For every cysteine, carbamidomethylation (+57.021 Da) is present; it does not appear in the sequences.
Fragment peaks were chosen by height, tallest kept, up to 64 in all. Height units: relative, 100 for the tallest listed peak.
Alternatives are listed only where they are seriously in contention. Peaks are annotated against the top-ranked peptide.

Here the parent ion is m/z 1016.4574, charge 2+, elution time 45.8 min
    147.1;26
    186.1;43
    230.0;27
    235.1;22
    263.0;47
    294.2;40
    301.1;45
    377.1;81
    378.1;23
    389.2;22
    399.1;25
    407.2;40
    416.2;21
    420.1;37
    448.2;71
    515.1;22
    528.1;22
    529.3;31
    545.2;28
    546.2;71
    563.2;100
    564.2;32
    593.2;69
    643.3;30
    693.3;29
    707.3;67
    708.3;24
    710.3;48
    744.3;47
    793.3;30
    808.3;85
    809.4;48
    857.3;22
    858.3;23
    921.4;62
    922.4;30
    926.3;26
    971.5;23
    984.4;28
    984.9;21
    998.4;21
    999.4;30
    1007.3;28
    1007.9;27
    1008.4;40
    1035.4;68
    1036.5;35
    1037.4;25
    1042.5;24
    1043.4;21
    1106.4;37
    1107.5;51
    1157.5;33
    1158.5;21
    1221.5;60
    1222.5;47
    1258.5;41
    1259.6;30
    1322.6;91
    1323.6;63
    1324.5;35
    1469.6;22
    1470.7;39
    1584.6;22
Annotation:
m/z 563.2: b5
m/z 1322.6: y12
m/z 808.3: y7
m/z 377.1: b3
m/z 546.2: b5-NH3
m/z 448.2: b4
m/z 593.2: y5
m/z 1035.4: y9
m/z 707.3: y6
m/z 1323.6: y12 isotope
m/z 921.4: y8
m/z 1221.5: y11
m/z 809.4: y7 isotope
m/z 710.3: b6
m/z 1222.5: y11 isotope
m/z 263.0: b2
m/z 1008.4: p-NH3 2+
m/z 407.2: y3
m/z 294.2: y2
m/z 1106.4: y10
m/z 420.1: a4
m/z 1036.5: y9 isotope
m/z 564.2: b5 isotope
m/z 793.3: b7-H2O
m/z 922.4: y8 isotope
m/z 693.3: b6-NH3
m/z 1007.3: p-H2O 2+
m/z 545.2: b5-H2O
m/z 147.1: y1
m/z 926.3: b8
m/z 708.3: y6 isotope
m/z 378.1: b3 isotope
m/z 1469.6: y13
m/z 1584.6: y14
m/z 389.2: y3-H2O
m/z 235.1: a2
Call: FDNADFTDANLTNGELM(+15.99)K
Reliability: 0.99
Elemental formula: C86H130N22O33S | Monoisotopic mass: 2030.8891 Da | Mass error: +5.5 ppm | Precursor neutral mass: 2030.900 Da

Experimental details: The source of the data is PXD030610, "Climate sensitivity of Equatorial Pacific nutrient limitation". The sample: organism: marine plankton community; material: filtered near-surface seawater particles. Enzymatic digestion was performed using trypsin. Acquisition instrument: Orbitrap Fusion. Fragment m/z values are accurate only to about 0.5.